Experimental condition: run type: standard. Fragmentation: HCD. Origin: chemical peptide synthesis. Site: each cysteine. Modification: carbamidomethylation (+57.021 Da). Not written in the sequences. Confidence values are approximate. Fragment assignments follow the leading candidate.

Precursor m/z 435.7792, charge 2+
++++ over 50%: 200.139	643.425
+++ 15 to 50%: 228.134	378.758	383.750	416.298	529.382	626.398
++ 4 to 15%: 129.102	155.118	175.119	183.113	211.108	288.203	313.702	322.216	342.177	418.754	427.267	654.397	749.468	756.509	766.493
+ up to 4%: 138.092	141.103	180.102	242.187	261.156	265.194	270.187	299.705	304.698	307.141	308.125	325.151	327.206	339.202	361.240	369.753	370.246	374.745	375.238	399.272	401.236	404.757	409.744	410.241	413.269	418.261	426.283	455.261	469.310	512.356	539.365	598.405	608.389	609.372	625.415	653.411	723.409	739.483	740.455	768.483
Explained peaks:
y5 643.425
a2 200.139
y4 529.382
b2 228.134
y5-NH3 626.398
y3 416.298
y6^2+ 378.758
y5^2+ 322.216
y1 175.119
y2 288.203
precursor-NH3^2+ 427.267
y6 756.509
b3 342.177
y5-NH3^2+ 313.702
b2-NH3 211.108
y6-NH3 739.483
y6-NH3^2+ 370.246
y3-NH3 399.272
b3-NH3 325.151
int LNLK 469.310
y4-NH3 512.356
b4 455.261
y4^2+ 265.194
int LK 242.187
Peptide call: NLNLKLR (confidence 99%)
Precursor neutral mass: 869.544 Da